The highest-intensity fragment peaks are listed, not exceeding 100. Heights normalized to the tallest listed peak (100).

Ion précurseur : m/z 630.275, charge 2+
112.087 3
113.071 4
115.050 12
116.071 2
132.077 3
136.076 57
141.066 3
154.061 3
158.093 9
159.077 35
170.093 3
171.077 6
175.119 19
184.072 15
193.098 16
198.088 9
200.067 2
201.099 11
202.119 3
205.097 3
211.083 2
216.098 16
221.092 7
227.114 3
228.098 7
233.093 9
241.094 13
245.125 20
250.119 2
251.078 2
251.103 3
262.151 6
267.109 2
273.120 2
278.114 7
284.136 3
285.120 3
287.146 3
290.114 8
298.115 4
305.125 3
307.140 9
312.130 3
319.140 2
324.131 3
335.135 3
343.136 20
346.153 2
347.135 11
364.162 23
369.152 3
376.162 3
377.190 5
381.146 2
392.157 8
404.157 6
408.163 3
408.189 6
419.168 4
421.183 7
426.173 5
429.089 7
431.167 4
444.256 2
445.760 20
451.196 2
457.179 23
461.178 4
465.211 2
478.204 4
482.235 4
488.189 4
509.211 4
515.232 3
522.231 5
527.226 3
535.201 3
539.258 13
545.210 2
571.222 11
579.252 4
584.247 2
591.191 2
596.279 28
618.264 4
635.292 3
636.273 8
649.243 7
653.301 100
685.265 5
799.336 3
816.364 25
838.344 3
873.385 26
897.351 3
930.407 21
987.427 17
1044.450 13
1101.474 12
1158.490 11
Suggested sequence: TGGGGGGYGGGGYSR
Probability: 99%
Molecular formula: C51H74N18O20; Theoretical neutral mass: 1258.5327 Da; Intensity explained: 62%; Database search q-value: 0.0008; Precursor neutral mass: 1258.535 Da; Stretches of unproven order: G12-Y13
Ion assignments: 112.09 Imm-R-NH3 | 115.05 int(GG) | 136.08 Imm-Y | 141.07 b2-H2O | 158.09 y1-NH3 | 159.08 b2 | 175.12 y1 | 193.10 int(GY-CO) | 198.09 b3-H2O | 216.10 b3 | 221.09 int(GY) | 233.09 int(YS-H2O) | 245.13 y2-NH3 | 251.10 int(YS) | 262.15 y2 | 273.12 b4 | 278.11 int(GGY) | 312.13 b5-H2O | 335.14 int(GGGY) | 369.15 b6-H2O | 408.19 y3-NH3 | 426.17 b7-H2O | 465.21 y4-NH3 | 482.24 y4 | 522.23 y5-NH3 | 539.26 y5 | 579.25 y6-NH3 | 596.28 y6 | 635.29 y7-H2O | 636.27 y7-NH3 | 653.30 y7 | 799.34 y8-NH3 | 816.36 y8 | 873.39 y9 | 930.41 y10 | 987.43 y11 | 1044.45 y12 | 1101.47 y13 | 1158.49 y14

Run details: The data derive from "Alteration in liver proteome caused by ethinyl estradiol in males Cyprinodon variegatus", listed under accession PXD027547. Sampled organism(s): Cyprinodon variegatus. Sample details: run type: fraction series; material: liver; sex: male; TMT mix: 5 ethinyl estradiol 100 ng/L pools and 5 solvent control (DMSO) pools; time: 7 days exposure. Digestion was done with trypsin. Mass spectrometer: LTQ Orbitrap Elite.